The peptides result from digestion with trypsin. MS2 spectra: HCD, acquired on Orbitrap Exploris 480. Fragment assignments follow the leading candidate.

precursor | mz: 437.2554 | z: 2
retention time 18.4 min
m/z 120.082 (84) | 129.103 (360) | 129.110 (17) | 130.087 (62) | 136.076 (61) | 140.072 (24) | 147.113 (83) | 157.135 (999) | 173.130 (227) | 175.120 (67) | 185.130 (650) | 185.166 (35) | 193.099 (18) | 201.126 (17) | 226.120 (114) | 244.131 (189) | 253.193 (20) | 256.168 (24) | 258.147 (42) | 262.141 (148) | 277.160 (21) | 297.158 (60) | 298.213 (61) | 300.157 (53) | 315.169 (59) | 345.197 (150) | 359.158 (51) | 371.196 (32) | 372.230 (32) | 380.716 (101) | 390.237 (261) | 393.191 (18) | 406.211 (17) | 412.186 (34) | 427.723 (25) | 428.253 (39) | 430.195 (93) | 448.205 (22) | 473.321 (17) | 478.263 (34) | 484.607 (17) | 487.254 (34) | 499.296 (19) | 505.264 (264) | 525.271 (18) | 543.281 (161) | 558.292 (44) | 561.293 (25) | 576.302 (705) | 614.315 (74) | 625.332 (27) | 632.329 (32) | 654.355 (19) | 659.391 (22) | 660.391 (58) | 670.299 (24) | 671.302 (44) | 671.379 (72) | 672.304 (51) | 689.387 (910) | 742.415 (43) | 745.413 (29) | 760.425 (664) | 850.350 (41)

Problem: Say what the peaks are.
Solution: 147.113: y1, 262.141: y2, 390.237: y3, 505.264: y4, 576.302: y5, 689.387: y6, 345.197: y6²⁺, 760.425: y7, 380.716: y7²⁺, 185.130: b2, 298.213: b3, 129.103: y1-H2O, 130.087: y1-NH3, 244.131: y2-H2O, 372.230: y3-H2O, 487.254: y4-H2O, 558.292: y5-H2O, 671.379: y6-H2O, 742.415: y7-H2O, 157.135: a2, 428.253: precursor-H2O²⁺, 256.168: int. ALA, 300.157: int. LAD, 315.169: int. ADK, 359.158: int. DKD, 371.196: int. ALAD, 430.195: int. ADKD

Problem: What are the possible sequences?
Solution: LALADKDK
ID confidence: 99%

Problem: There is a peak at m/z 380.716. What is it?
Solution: Peak at m/z 380.716, assigned y7²⁺: the last 7 residues (ALADKDK), charge 2+.

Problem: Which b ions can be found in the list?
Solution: b2 and b3.

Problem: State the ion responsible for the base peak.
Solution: The m/z 157.135 peak is a2, meaning the first 2 residues (LA), charge 1+, minus CO.

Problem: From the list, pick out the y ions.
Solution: y1, y2, y3, y4, y5, y6 and y7.